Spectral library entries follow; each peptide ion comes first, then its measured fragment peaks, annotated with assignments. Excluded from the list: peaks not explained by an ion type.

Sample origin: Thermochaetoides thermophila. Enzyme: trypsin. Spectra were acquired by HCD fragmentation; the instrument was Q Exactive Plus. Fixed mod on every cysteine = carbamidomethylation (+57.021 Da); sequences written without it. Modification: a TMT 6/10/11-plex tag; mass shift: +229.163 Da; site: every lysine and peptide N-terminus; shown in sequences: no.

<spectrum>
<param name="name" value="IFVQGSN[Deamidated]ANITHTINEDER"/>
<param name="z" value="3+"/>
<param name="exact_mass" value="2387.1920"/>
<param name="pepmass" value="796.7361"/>
<mz_values>110.071 175.118 200.139 228.134 230.170 239.113 301.113 304.160 315.258 343.253 388.146 419.187 490.321 498.230 507.235 548.228 548.753 557.759 561.393 589.390 662.272 671.318 706.839 717.448 756.904 774.469 775.356 790.732 807.426 858.393 861.502 876.404 976.529 995.451 1013.463 1034.518 1043.024 1047.565 1096.501 1097.486 1114.509 1161.607 1227.593 1274.693 1341.635 1357.729 1375.740</mz_values>
<intensity_values>31.3 17.8 6.8 5.1 23.2 17.0 6.7 100.0 10.0 21.4 4.9 6.0 29.5 9.7 17.9 5.1 7.0 10.1 5.2 45.3 18.7 5.4 12.9 49.1 8.3 19.1 38.2 13.0 10.6 5.9 25.9 76.9 45.2 7.5 62.4 7.8 14.8 28.3 8.0 5.8 64.9 47.6 6.8 12.5 8.7 9.0 11.8</intensity_values>
<ann>"imm. H" "y(1)" "VQ-CO internal" "VQ internal" "whole tag" "TH internal" "N[Deamidated]AN internal" "y(2)" "a(1)" "b(1)" "QGSN[Deamidated] internal" "y(3)" "b(2)" "y(8)-H2O++" "y(8)++" "y(4)" "y(9)-H2O++" "y(9)++" "a(3)" "b(3)" "y(5)" "y(11)++" "y(12)++" "b(4)" "b(12)++" "b(5)" "y(6)" "precursor-H2O+++" "b(13)++" "y(7)-H2O" "b(6)" "y(7)" "b(7)" "y(8)-H2O" "y(8)" "b(17)-NH3++" "b(17)++" "b(8)" "y(9)-H2O" "y(9)-NH3" "y(9)" "b(9)" "y(10)" "b(10)" "y(11)" "b(11)-H2O" "b(11)"</ann>
</spectrum>
Estimated confidence: confident